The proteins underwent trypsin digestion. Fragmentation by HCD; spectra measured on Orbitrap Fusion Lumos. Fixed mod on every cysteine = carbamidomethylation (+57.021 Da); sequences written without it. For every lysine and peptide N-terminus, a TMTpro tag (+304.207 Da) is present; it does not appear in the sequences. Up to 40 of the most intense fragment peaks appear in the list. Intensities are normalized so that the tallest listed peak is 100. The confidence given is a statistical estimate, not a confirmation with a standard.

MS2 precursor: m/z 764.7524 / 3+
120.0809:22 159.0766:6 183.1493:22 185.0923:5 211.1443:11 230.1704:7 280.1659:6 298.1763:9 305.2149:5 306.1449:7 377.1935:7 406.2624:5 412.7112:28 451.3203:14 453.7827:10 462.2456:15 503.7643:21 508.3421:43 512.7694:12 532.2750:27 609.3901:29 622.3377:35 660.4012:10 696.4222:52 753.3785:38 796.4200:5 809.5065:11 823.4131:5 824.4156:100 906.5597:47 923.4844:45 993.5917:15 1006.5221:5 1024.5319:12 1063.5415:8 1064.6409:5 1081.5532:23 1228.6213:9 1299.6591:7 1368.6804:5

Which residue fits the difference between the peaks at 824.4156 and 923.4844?
Difference 99.0688, in line with valine (V) (residue mass 99.0684).

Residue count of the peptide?
Residue count: 17.

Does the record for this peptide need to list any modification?
Negative.

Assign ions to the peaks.
m/z 120.08: imm. F
m/z 159.08: TG internal
m/z 183.15: PL-CO internal
m/z 185.09: SP internal
m/z 211.14: PL internal
m/z 280.17: SPL-H2O internal
m/z 298.18: SPL internal
m/z 305.21: whole tag
m/z 306.14: TGF internal
m/z 406.26: b1+
m/z 451.32: y1+
m/z 453.78: y6++
m/z 508.34: y2+
m/z 609.39: y3+
m/z 622.34: b3+
m/z 696.42: y4+
m/z 753.38: b4+
m/z 796.42: a5+
m/z 809.51: y5+
m/z 824.42: b5+
m/z 906.56: y6+
m/z 923.48: b6+
m/z 993.59: y7+
m/z 1006.52: b7-H2O+
m/z 1024.53: b7+
m/z 1063.54: b8-H2O+
m/z 1081.55: b8+
m/z 1228.62: b9+
m/z 1299.66: b10+
m/z 1368.68: b11-H2O+

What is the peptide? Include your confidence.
{"TTDMAVTGFASPLSTGK": "99%"}